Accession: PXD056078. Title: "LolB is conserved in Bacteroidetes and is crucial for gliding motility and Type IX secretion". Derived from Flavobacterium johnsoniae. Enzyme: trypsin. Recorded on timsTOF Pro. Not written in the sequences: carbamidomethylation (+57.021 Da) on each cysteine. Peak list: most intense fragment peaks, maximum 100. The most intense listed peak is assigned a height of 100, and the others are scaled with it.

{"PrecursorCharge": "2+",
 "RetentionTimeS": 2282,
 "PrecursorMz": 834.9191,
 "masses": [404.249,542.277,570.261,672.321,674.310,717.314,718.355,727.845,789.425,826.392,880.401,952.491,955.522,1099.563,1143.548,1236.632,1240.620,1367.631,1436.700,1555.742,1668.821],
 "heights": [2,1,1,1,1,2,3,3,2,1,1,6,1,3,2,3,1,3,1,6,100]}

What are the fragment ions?
ion	m/z
y4	404.249
y7 +AWQ	789.425
y8 +Y	952.491
y9 +F	1099.563
y10 +H	1236.632
y11 +M	1367.631
y12^2+ +S	727.845
y13 +T	1555.742
b5	570.261
b7 +FY	880.401
y12-H2O	1436.700
a5	542.277
p-NH3^2+	826.392
p	1668.821

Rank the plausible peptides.
- LTSMHFYAWQSGLK	0.99